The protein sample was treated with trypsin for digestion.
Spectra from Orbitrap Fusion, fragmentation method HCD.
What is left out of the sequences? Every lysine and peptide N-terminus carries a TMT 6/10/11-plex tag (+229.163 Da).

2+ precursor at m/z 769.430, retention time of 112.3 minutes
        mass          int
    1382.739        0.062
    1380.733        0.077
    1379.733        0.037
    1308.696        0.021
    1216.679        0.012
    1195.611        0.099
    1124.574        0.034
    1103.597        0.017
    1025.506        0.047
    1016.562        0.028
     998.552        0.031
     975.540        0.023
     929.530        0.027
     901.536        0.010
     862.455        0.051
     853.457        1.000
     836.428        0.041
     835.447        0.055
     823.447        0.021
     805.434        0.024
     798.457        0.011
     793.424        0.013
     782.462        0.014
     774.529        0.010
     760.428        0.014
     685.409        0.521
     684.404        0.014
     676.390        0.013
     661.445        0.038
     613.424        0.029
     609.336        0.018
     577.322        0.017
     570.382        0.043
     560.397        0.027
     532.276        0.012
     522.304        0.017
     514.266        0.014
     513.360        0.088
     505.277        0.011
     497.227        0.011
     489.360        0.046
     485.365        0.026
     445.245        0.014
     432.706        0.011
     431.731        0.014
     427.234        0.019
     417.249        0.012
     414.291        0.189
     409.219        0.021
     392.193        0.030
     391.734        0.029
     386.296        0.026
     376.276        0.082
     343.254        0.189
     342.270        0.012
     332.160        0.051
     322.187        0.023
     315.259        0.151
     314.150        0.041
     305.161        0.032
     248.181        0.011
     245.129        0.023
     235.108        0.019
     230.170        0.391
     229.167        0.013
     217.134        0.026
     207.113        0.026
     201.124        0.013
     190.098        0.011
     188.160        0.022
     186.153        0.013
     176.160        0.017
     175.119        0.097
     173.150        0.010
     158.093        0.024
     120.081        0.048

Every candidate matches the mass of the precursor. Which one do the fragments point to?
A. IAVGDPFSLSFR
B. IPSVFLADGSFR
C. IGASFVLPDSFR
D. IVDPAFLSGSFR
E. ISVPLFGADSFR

(A)

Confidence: near certain, 99%
Peaks accounted for: imm(F) = 120.081; y1-NH3 = 158.093; y1 = 175.119; int SL = 201.124; int FS-CO = 207.113; int PF-CO = 217.134; tag ion = 230.170; int FS = 235.108; int PF = 245.129; y2-NH3 = 305.161; int PFS-H2O = 314.150; a1 = 315.259; y2 = 322.187; int PFS = 332.160; b1 = 343.254; a2 = 386.296; y3-NH3 = 392.193; y3 = 409.219; b2 = 414.291; y7(2+) = 427.234; int PFSL = 445.245; a3 = 485.365; y4-NH3 = 505.277; b3 = 513.360; y4 = 522.304; int PFSLS = 532.276; b4 = 570.382; y5 = 609.336; b5 = 685.409; precursor-H2O(2+) = 760.428; b6 = 782.462; y7-H2O = 835.447; y7-NH3 = 836.428; y7 = 853.457; a7 = 901.536; b7 = 929.530; b8-H2O = 998.552; b8 = 1016.562; y9 = 1025.506; y10 = 1124.574; y11 = 1195.611; b10 = 1216.679